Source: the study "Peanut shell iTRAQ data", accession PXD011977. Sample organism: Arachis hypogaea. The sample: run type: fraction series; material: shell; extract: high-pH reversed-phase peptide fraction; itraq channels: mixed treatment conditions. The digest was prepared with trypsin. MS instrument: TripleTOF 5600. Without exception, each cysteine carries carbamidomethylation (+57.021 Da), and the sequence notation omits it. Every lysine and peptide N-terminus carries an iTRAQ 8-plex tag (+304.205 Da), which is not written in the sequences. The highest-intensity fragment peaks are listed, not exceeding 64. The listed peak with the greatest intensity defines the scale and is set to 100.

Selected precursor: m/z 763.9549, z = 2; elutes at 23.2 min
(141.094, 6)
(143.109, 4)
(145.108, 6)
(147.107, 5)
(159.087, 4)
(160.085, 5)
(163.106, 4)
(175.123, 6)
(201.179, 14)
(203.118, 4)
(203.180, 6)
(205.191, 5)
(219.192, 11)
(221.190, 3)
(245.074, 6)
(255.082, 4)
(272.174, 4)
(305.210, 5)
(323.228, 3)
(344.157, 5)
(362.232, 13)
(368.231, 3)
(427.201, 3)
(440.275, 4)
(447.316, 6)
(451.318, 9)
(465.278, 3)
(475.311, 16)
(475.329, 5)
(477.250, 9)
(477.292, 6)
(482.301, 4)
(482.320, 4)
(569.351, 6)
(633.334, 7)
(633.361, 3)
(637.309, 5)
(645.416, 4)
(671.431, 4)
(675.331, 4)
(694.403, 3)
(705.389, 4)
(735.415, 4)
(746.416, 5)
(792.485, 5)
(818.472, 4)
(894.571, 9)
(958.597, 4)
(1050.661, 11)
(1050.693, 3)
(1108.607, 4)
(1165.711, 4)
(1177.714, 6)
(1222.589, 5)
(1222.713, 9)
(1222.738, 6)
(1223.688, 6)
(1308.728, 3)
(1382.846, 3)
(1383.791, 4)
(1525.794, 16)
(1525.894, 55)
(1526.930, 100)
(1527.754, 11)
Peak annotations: 482.301 y_4 | 569.351 y_5 | 894.571 y_8 | 1050.661 y_10 | 1165.711 y_11 | 362.232 b_1 | 633.361 b_4 | 958.597 b_7 | 368.231 y_3-17 | 465.278 y_4-17 | 1526.930 parent
ID: GDGVILVSPPLR 90%
Modifications: only the fixed ones; Chemical formula: C62[13C]7H119N18[15N]O19; Monoisotopic mass: 1525.9135 Da; Precursor mass error: -11.9 ppm; Intensity explained: 31%; Bonds covered: 5 of 11; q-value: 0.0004; Species: Arachis hypogaea; Neutral mass: 1525.895 Da